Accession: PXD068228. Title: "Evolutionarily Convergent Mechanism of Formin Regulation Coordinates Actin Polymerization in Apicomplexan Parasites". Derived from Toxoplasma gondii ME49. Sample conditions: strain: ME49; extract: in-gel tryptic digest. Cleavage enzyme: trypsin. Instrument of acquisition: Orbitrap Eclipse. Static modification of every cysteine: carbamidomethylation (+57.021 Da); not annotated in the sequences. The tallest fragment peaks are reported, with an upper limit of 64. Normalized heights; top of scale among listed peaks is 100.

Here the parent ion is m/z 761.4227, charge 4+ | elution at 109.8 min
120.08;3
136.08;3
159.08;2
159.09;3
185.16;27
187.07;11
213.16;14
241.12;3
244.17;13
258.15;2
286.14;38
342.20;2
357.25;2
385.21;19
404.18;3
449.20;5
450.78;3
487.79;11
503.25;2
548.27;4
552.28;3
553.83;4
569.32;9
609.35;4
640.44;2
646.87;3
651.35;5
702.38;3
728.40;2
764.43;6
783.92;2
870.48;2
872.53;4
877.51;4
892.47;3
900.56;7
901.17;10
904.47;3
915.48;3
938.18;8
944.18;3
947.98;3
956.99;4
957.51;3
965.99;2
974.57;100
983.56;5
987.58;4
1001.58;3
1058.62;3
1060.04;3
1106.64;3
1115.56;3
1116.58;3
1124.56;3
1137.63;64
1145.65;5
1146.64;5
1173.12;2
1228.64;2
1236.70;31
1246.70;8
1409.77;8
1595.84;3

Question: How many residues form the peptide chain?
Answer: A total of 28 residues.

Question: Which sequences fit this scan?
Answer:
#1 LVEPAAGIHIVLPHWYTSASPYGLLLPK [near certain]

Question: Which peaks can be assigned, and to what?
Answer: y2 = 244.17, y3 = 357.25, y6 = 640.44, y8 = 900.56, y8(2+) = 450.78, y9 = 987.58, y10 = 1058.62, y11 = 1145.65, y12 = 1246.70, y13 = 1409.77, y14 = 1595.84, y16(2+) = 915.48, y20(2+) = 1146.64, y25(3+) = 901.17, y26(3+) = 944.18, b2 = 213.16, b3 = 342.20, b10 = 1001.58, y20-18(2+) = 1137.63, b9-18 = 870.48, b10-18 = 983.56, a2 = 185.16, immonium Y = 136.08, immonium W = 159.09

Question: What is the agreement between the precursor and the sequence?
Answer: The calculated m/z is 761.4258, so the error is -4.1 ppm.

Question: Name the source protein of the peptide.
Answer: Glycerol-3-phosphate dehydrogenase (TGME49_263730, S8GML9), residues 317 to 344.

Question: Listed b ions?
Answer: b2, b3 and b10.